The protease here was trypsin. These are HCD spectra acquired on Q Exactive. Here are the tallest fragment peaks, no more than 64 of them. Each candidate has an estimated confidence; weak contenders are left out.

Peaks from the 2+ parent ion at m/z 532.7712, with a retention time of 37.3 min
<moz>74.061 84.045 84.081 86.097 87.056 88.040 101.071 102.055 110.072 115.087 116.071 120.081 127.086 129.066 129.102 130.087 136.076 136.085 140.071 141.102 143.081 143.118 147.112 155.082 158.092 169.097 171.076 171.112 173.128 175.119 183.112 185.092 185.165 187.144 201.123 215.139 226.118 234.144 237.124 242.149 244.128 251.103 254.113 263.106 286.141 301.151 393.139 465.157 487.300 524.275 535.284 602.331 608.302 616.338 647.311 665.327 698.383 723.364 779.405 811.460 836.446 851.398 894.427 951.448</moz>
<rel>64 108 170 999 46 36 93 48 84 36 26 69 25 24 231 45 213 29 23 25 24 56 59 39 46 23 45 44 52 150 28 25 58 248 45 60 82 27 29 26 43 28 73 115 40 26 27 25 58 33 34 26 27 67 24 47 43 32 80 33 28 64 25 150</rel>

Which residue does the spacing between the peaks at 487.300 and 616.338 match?
Peak-to-peak difference 129.038; matches glutamate (E), residue mass 129.043.

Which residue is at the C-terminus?
Arginine, i.e. R.

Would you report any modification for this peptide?
Modifications to report: none.

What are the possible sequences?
{"IGDYEIQAR": 0.99}

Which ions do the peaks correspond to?
84.045 -> imm(E-H2O) | 86.097 -> imm(L/I) | 88.040 -> imm(D) | 101.071 -> imm(Q) | 102.055 -> imm(E) | 136.076 -> imm(Y) | 143.118 -> a2 | 158.092 -> y1-NH3 | 171.112 -> b2 | 175.119 -> y1 | 242.149 -> int. IQ | 286.141 -> b3 | 487.300 -> y4 | 616.338 -> y5 | 779.405 -> y6 | 894.427 -> y7 | 951.448 -> y8

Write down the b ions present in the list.
b2 and b3.

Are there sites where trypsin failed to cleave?
None.